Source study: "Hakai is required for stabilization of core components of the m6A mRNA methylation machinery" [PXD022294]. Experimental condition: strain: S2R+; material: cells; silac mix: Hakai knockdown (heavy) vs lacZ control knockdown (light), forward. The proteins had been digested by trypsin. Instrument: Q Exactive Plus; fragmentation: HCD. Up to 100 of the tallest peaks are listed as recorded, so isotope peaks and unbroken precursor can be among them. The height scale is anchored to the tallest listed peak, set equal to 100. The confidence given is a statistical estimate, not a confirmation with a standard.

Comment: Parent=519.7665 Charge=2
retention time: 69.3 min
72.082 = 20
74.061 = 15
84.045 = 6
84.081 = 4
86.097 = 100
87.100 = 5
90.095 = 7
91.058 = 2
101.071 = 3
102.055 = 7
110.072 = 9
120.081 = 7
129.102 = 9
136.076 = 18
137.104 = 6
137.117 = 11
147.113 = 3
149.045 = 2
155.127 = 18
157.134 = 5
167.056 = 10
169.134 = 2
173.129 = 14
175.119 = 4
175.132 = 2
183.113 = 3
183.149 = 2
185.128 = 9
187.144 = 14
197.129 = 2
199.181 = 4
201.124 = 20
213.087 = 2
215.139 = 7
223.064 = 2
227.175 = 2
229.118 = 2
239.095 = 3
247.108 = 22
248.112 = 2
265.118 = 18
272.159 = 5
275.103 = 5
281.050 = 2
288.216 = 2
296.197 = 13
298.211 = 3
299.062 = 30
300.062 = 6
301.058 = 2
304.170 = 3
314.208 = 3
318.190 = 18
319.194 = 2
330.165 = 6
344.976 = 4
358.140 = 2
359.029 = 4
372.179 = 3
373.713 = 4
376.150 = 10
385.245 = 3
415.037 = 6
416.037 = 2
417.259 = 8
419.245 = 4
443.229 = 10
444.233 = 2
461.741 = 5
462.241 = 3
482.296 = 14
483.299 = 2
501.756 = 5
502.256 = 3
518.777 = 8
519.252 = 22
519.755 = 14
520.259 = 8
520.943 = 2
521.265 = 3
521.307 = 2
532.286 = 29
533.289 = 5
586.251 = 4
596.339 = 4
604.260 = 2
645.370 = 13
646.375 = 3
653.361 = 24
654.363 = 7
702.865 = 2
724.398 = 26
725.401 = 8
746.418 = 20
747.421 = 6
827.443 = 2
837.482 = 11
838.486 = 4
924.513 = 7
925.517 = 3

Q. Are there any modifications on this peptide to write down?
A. Yes. Present: a heavy SILAC label on K8.

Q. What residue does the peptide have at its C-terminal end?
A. Lysine [K].

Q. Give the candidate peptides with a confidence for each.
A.
1. EYTLDVYK[Label:13C(6)15N(2)] (0.99)

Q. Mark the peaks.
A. 155.127 (y1); 318.190 (y2); 417.259 (y3); 532.286 (y4); 645.370 (y5); 746.418 (y6); 373.713 (y6^2); 137.117 (y1-18); 275.103 (b2-18); 376.150 (b3-18); 604.260 (b5-18); 102.055 (a1); 265.118 (a2); 330.165 (TLD internal); 72.082 (immonium V); 74.061 (immonium T); 84.045 (immonium E-18); 86.097 (immonium L/I); 136.076 (immonium Y); 87.100 (immonium L/I M+1); 319.194 (y2 M+1); 533.289 (y4 M+1); 646.375 (y5 M+1); 747.421 (y6 M+1)

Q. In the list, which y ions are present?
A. y1, y2, y3, y4, y5 and y6.